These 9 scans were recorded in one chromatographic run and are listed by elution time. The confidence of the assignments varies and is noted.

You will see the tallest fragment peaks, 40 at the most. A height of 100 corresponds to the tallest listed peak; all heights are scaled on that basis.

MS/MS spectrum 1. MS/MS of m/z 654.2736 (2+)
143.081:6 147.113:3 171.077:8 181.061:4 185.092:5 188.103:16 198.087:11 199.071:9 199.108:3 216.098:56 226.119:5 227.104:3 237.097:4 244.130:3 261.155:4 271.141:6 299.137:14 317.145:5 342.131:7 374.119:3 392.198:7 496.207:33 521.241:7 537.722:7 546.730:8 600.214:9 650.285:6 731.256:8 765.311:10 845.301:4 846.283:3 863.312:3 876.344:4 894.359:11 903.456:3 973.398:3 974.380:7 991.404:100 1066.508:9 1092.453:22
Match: NTTPEDEEMNK 99%
Protein's organism: Ramazzottius varieornatus
Peak identities:
147.113 y1
188.103 a2
198.087 b2-H2O
199.071 b2-NH3
199.108 internal-TP
216.098 b2
227.104 internal-PE
244.130 y2-NH3
261.155 y2
299.137 b3-H2O
317.145 b3
342.131 internal-PED
374.119 internal-EDE
392.198 y3
496.207 y8 2+
521.241 y4
537.722 y9-H2O 2+
546.730 y9 2+
600.214 internal-PEDEE
650.285 y5
731.256 internal-PEDEEM
765.311 y6
876.344 y7-H2O
894.359 y7
973.398 y8-H2O
974.380 y8-NH3
991.404 y8
1092.453 y9

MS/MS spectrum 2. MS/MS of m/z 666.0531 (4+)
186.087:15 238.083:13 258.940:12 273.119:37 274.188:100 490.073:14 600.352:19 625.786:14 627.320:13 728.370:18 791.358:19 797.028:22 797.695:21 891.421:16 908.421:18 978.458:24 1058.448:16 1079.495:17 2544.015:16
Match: SGQSGQSSQHVQEQNTSYTHTDVR 90%
Protein's organism: Ramazzottius varieornatus | Termini: one end was not made by the enzyme
Peak identities:
186.087 internal-GQ
273.119 b3
274.188 y2
627.320 y5
728.370 y6
797.028 y21 3+
891.421 y7
978.458 y8
1079.495 y9

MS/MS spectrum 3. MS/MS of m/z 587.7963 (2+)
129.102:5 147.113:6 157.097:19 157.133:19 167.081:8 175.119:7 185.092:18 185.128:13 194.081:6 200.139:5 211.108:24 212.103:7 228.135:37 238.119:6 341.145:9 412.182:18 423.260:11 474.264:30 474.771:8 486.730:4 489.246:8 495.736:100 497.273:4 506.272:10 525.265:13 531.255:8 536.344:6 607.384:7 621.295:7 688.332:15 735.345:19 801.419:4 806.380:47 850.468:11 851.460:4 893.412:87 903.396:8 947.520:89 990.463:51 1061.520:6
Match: IAPSANDW(diox)IR 90%
Protein's organism: Ramazzottius varieornatus
Peak identities:
157.097 internal-PS-CO
157.133 a2
167.081 internal-PS-H2O
175.119 y1
185.092 internal-PS
185.128 b2
486.730 y8-H2O 2+
489.246 y3-NH3
495.736 y8 2+
506.272 y3
531.255 y9 2+
621.295 y4
735.345 y5
806.380 y6
893.412 y7
990.463 y8

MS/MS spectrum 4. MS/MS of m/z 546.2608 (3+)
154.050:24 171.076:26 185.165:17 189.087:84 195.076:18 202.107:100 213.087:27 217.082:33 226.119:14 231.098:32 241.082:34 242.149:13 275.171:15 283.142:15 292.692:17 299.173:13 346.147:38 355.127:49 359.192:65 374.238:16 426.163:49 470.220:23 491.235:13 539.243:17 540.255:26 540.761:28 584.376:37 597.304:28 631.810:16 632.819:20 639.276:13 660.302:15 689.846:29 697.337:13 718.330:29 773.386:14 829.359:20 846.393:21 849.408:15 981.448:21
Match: no peptide assigned

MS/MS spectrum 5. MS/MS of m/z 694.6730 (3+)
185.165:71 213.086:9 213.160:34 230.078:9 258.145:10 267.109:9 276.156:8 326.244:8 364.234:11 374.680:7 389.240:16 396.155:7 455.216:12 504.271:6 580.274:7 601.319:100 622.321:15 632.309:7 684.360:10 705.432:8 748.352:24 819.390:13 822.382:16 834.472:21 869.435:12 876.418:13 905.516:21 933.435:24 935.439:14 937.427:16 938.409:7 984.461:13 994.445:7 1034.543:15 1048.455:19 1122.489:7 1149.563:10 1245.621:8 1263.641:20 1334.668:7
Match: LVILHEEAEDGGAM(ox)PDLEK 99%
Peak identities:
185.165 a2
213.086 internal-PD
213.160 b2
230.078 internal-DGG
258.145 y2-H2O
267.109 internal-HE
276.156 y2
326.244 b3
364.234 internal-ILH
374.680 y6 2+
389.240 y3
455.216 internal-PDLE
504.271 y4
601.319 y5
632.309 b12 2+
684.360 y6-CH4SO
705.432 b6
748.352 y6
819.390 y7
834.472 b7
869.435 y9-CH4SO
876.418 y8
905.516 b8
933.435 y9
935.439 y17 2+
984.461 y10-CH4SO
1034.543 b9
1048.455 y10
1149.563 b10
1245.621 b12-H2O
1263.641 b12
1334.668 b13

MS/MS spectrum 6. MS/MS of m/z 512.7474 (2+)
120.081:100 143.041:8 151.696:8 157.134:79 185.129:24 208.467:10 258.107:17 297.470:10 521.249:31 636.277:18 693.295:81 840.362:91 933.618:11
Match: ALFGDQW(diox)R 85%
Protein's organism: Ramazzottius varieornatus
Peak identities:
120.081 F immonium
157.134 a2
185.129 b2
521.249 y3
636.277 y4
693.295 y5
840.362 y6

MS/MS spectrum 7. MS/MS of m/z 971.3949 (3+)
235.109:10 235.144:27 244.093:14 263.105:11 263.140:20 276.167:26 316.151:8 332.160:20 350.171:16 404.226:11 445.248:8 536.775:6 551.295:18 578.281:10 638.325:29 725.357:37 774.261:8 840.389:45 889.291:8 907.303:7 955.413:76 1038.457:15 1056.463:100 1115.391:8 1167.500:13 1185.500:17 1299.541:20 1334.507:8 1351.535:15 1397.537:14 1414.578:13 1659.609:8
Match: VYSLDQNDDGEDFDNETDDSSFQTR 99%
Protein's organism: Ramazzottius varieornatus | Termini: one end was not made by the enzyme
Peak identities:
235.109 internal-SF
235.144 a2
244.093 internal-DQ
263.105 internal-DF
263.140 b2
276.167 y2
316.151 internal-SLD
332.160 b3-H2O
350.171 b3
404.226 y3
445.248 b4-H2O
551.295 y4
578.281 b5
638.325 y5
725.357 y6
840.389 y7
955.413 y8
1038.457 y9-H2O
1056.463 y9
1167.500 y10-H2O
1185.500 y10
1299.541 y11
1334.507 b12-NH3
1351.535 b12
1397.537 y12-NH3
1414.578 y12

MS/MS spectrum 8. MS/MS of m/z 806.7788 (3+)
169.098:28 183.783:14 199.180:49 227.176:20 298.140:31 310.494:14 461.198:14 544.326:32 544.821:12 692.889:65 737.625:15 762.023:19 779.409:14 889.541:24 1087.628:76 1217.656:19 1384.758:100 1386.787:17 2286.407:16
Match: LISQETFTIPAEPTTTVAELKK selected as M+1 60%
Peak identities:
169.098 internal-PA
199.180 a2
227.176 b2
298.140 internal-PAE
544.326 y10 2+
692.889 y13 2+
889.541 y8
1087.628 y10
1384.758 y13

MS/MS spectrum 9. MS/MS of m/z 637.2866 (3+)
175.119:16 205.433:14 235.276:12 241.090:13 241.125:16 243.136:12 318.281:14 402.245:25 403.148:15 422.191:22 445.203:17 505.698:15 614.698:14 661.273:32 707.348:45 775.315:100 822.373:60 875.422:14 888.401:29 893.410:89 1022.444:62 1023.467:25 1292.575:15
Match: HFGDFGNIEADSW(diox)GVAR 85%
Protein's organism: Ramazzottius varieornatus
Peak identities:
175.119 y1
243.136 internal-IE
402.245 y4
403.148 internal-EADS
661.273 b6
707.348 y6
775.315 b7
822.373 y7
888.401 b8
893.410 y8
1022.444 y9

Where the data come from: Species in the dataset: Ramazzottius varieornatus and Hypsibius exemplaris. Two tardigrade species with different desiccation tolerance were compared by proteomics of their isolated storage cells, aiming to identify protein differences that could explain the tolerance disparity. Storage cells were isolated from starved adult animals of each species. The sample: material: storage cells; treatment: starved 48 h. Digestion of the proteins employed trypsin. The fragmentation method was HCD, and the measurements were made on Orbitrap Exploris 480.